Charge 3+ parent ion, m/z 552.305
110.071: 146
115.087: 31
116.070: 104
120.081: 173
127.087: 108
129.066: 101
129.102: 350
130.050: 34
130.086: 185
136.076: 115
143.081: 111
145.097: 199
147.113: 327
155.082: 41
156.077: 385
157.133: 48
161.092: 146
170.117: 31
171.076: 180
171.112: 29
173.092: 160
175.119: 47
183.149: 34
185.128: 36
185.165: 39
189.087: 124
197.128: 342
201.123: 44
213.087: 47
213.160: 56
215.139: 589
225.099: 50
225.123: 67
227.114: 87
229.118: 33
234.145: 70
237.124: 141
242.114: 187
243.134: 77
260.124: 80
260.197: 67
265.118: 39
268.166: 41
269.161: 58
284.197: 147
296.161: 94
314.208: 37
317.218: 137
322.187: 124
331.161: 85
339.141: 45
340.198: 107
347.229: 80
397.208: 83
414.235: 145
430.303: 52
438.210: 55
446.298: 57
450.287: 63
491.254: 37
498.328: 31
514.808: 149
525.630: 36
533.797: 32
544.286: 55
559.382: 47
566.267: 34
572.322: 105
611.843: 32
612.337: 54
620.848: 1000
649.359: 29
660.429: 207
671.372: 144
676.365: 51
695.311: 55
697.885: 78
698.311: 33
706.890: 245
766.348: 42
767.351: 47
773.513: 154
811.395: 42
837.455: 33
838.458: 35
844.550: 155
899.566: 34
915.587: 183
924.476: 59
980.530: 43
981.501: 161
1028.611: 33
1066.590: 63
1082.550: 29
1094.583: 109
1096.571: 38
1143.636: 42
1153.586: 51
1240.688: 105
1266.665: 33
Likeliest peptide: EIATPDEAREILGLK
Certainty: 99%
PTMs: none | Chemical formula: C72H123N19O25 | Calculated monoisotopic mass: 1653.8938 Da | Intensity explained: 40% | Bonds covered: 10 of 14 | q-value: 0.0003 | Precursor neutral mass: 1653.893 Da
Fragment assignments: 129.10 y1-18, 130.09 y1-17, 147.11 y1, 215.14 a2, 225.12 b2-18, 243.13 b2, 260.20 y2, 284.20 int. ILG, 296.16 b3-18, 317.22 y3, 397.21 b4-18, 430.30 y4, 450.29 y8(2+), 514.81 y9(2+), 572.32 y10(2+), 611.84 y11-18(2+), 612.34 y11-17(2+), 620.85 y11(2+), 671.37 y12(2+), 697.89 y13-18(2+), 698.31 int. PDEARE, 706.89 y13(2+), 899.57 y8, 1028.61 y9, 1143.64 y10, 1240.69 y11

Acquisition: Proteins were digested with trypsin. These are HCD spectra acquired on Orbitrap Exploris 480.